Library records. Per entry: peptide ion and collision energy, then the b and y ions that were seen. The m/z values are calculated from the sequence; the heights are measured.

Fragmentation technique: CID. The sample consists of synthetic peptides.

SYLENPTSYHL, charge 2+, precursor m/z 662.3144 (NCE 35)
717.357 <100> = y6
831.400 <69> = y7
960.442 <45> = y8
537.267 <41> = y9++
1073.526 <32> = y9
607.272 <26> = b5
251.103 <25> = b2
519.256 <22> = y4
364.187 <21> = b3
493.229 <20> = b4
596.767 <11> = b10++
432.224 <8> = y3
805.373 <8> = b7
620.304 <6> = y5
269.161 <5> = y2
416.203 <4> = y7++
618.798 <4> = y10++
704.325 <2> = b6
892.405 <2> = b8
1055.468 <2> = b9

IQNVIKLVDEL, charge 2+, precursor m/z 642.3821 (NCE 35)
908.593 <100> = b8
829.503 <84> = y7
1042.614 <83> = y9
576.835 <71> = b10++
455.261 <51> = b4
568.345 <44> = b5
716.419 <43> = y6
1023.620 <31> = b9
242.150 <27> = b2
376.171 <24> = y3
585.840 <23> = y10++
809.524 <21> = b7
588.324 <18> = y5
512.313 <17> = b9++
928.571 <17> = y8
356.193 <15> = b3
261.145 <8> = y2
475.240 <8> = y4
696.440 <7> = b6
1152.662 <7> = b10
454.800 <4> = b8++
521.811 <4> = y9++
358.713 <2> = y6++
405.266 <2> = b7++
415.255 <1> = y7++
464.789 <1> = y8++
1170.673 <1> = y10

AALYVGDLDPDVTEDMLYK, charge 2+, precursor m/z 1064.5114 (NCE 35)
1210.566 <100> = y10
1325.593 <77> = y11
1610.725 <54> = y14
918.457 <37> = b9
803.430 <23> = b8
899.418 <19> = y7
1438.677 <17> = y12
1709.794 <15> = y15
936.932 <14> = y16++
1553.704 <13> = y13
1229.605 <12> = b12
518.297 <10> = b5
690.346 <8> = b7
993.474 <6> = y17++
1818.847 <6> = b17
855.401 <5> = y15++
419.229 <4> = b4
663.300 <4> = y11++
998.486 <4> = y8
1981.910 <4> = b18
575.319 <3> = b6
669.328 <3> = y5
798.370 <3> = y6
1113.513 <3> = y9
1574.722 <3> = b15
1705.763 <3> = b16
423.260 <2> = y3
554.301 <2> = y4
805.866 <2> = y14++
1015.509 <2> = b10
1330.652 <2> = b13
1459.695 <2> = b14
1028.993 <1> = y18++
1130.536 <1> = b11

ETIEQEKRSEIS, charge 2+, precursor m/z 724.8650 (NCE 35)
672.344 <100> = b11++
591.310 <50> = y5
615.802 <41> = b10++
660.344 <40> = y11++
609.820 <34> = y10++
976.506 <32> = y8
848.447 <30> = y7
1105.548 <21> = y9
553.278 <19> = y9++
601.283 <15> = b5
1014.521 <14> = b8
719.405 <12> = y6
473.224 <7> = b4
551.280 <7> = b9++
488.757 <6> = y8++
507.764 <6> = b8++
344.182 <4> = b3
858.420 <4> = b7
1218.632 <4> = y10
1230.596 <4> = b10
348.177 <3> = y3
435.209 <3> = y4
730.325 <3> = b6
1101.553 <3> = b9
231.098 <2> = b2
424.727 <2> = y7++
219.134 <1> = y2

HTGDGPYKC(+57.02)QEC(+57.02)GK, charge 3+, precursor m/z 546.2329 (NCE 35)
613.768 <100> = y10++
750.316 <37> = y13++
699.792 <33> = y12++
411.162 <30> = b4
781.297 <15> = y6
364.165 <11> = y3
391.152 <11> = y6++
728.300 <11> = b7
239.114 <7> = b2
637.267 <7> = b11++
455.199 <4> = y7++
621.266 <4> = y5

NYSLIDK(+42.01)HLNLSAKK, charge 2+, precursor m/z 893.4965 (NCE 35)
1080.652 <100> = y9
1195.679 <88> = y10
754.943 <63> = y13++
910.547 <48> = y8
1308.763 <46> = y11
1353.716 <46> = b11
773.488 <41> = y7
876.446 <34> = b7
660.404 <32> = y6
1126.589 <31> = b9
1013.505 <24> = b8
1240.632 <22> = b10
433.277 <19> = y4
836.475 <19> = y14++
1511.785 <19> = b13
654.885 <15> = y11++
706.341 <15> = b6
546.361 <14> = y5
711.427 <14> = y12++
820.444 <13> = b14++
1508.880 <13> = y13
1639.880 <13> = b14
591.314 <12> = b5
1421.848 <11> = y12
1440.748 <10> = b12
278.114 <9> = b2
346.245 <8> = y3
365.146 <8> = b3
478.230 <8> = b4
540.830 <8> = y9++
756.396 <7> = b13++
677.362 <5> = b11++
598.343 <4> = y10++
620.820 <4> = b10++
275.208 <3> = y2
720.878 <2> = b12++
563.798 <1> = b9++

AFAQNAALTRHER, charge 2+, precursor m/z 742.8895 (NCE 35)
1310.660 <100> = b12
441.220 <56> = y3
1044.558 <41> = b10
655.834 <33> = b12++
633.837 <30> = y11++
698.369 <30> = y5
707.371 <26> = y12++
441.749 <22> = y7++
477.267 <22> = y8++
1181.617 <22> = b11
597.322 <19> = y4
598.318 <19> = y10++
603.289 <19> = b6
219.113 <11> = b2
304.162 <11> = y2
406.230 <11> = y6++
532.251 <11> = b5
534.289 <11> = y9++
674.326 <11> = b7
290.150 <7> = b3
882.490 <7> = y7
953.528 <7> = y8
1067.570 <7> = y9
591.312 <4> = b11++
1266.666 <4> = y11

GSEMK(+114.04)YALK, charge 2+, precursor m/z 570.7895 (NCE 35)
494.297 <100> = y4
736.435 <82> = y5
994.466 <82> = b8
867.476 <66> = y6
542.279 <64> = y8++
647.282 <46> = b5
881.382 <40> = b7
498.763 <35> = y7++
260.197 <31> = y2
331.234 <29> = y3
810.345 <26> = b6
434.241 <19> = y6++
274.103 <15> = b3
996.518 <12> = y7
405.144 <8> = b4
405.676 <5> = b6++
368.721 <2> = y5++
441.195 <2> = b7++
497.737 <2> = b8++

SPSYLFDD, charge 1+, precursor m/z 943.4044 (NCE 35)
810.367 <100> = b7
695.340 <63> = b6
548.271 <56> = b5
672.288 <23> = y5
435.187 <10> = b4
856.372 <10> = y7
509.224 <9> = y4
759.320 <7> = y6
396.140 <5> = y3

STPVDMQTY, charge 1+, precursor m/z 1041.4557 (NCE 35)
853.376 <100> = y7
860.382 <23> = b8
759.334 <15> = b7
631.276 <6> = b6
411.187 <3> = y3
542.228 <3> = y4
657.255 <3> = y5

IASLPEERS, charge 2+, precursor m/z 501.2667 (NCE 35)
617.289 <100> = y5
448.745 <44> = b8++
817.405 <40> = y7
385.245 <16> = b4
309.148 <12> = y5++
185.128 <9> = b2
272.160 <9> = b3
730.373 <7> = y6
409.206 <5> = y7++
482.297 <5> = b5
391.194 <4> = y3
888.442 <4> = y8
444.725 <3> = y8++
896.484 <3> = b8
365.690 <2> = y6++
520.236 <2> = y4
262.151 <1> = y2
611.340 <1> = b6
740.383 <1> = b7